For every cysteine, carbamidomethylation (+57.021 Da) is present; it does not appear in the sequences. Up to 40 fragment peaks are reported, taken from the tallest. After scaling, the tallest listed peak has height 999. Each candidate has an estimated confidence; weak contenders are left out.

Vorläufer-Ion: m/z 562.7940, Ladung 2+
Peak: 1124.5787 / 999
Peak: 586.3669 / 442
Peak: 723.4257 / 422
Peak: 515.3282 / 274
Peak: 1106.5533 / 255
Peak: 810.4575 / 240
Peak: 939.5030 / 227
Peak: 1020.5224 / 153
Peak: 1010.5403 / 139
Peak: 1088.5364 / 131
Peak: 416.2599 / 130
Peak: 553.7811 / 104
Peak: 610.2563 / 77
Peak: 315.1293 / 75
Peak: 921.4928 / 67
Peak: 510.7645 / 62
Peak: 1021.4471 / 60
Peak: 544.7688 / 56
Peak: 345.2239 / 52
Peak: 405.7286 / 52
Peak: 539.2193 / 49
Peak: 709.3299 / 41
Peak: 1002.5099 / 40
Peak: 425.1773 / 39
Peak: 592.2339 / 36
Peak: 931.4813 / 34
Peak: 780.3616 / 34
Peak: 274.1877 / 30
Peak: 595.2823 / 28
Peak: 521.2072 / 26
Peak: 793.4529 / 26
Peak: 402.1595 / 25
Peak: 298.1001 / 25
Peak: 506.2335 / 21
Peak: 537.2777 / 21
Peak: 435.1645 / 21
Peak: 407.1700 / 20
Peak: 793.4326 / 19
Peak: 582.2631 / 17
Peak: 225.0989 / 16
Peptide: NAESHAVAAVR
Est. probability: 0.99
Modifications: none
Formula: C46H77N17O16
Calculated mass: 1123.5734 Da
Precursor mass error: +0.0 ppm
Intensity explained: 79%
Bonds covered: 9 of 10
Neutral mass: 1123.573 Da
What each peak is:
- 274.1877: y2
- 345.2239: y3
- 416.2599: y4
- 515.3282: y5
- 586.3669: y6
- 723.4257: y7
- 810.4575: y8
- 405.7286: y8²⁺
- 939.5030: y9
- 1010.5403: y10
- 315.1293: b3
- 402.1595: b4
- 539.2193: b5
- 610.2563: b6
- 709.3299: b7
- 780.3616: b8
- 793.4326: y8-NH3
- 921.4928: y9-H2O
- 298.1001: b3-NH3
- 521.2072: b5-H2O
- 582.2631: a6
- 553.7811: precursor-H2O²⁺
- 1124.5787: precursor
- 225.0989: internal SH
- 425.1773: internal AESH

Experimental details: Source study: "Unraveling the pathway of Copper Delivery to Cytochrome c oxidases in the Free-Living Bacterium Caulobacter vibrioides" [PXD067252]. Sample organism: Caulobacter vibrioides NA1000. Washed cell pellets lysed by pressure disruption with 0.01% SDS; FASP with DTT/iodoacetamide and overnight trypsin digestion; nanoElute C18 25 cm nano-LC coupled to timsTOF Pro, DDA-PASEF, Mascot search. Experimental condition: strain: NA1000; material: whole cells. For digestion, trypsin was used. The instrument was timsTOF Pro.